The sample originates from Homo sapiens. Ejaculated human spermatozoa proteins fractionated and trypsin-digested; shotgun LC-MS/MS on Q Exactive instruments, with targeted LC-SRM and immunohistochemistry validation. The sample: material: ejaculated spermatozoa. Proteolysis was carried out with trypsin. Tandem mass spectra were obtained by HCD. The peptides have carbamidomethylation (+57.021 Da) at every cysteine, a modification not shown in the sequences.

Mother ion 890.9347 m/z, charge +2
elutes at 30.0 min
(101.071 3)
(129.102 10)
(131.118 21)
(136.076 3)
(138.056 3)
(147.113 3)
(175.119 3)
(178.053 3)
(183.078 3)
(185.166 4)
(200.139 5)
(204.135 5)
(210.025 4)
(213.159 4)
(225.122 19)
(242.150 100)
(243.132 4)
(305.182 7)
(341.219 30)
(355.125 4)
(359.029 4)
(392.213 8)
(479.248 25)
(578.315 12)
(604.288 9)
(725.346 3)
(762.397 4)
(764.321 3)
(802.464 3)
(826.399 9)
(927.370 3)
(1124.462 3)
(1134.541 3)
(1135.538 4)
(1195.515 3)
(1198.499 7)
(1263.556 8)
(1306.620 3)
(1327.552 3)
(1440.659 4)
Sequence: LQVLENEETM[Oxidation]VSSTGK (0.99)
Theoretical neutral mass: 1779.8560 Da; Error: -0.7 ppm; Taxon: Homo sapiens; Order not fixed by the main ion series: L1-Q2, L4-E8
What each peak is:
Q immonium: 101.07
y1-H2O+: 129.10
y1+: 147.11
internal-VL-CO: 185.17
y2+: 204.14
internal-VL: 213.16
b2-NH3+: 225.12
b2+: 242.15
internal-LE: 243.13
y3+: 305.18
b3+: 341.22
y4+: 392.21
y5+: 479.25
y6+: 578.32
y7+: 725.35
y8-CH4SO+: 762.40
y8+: 826.40
y13+: 1440.66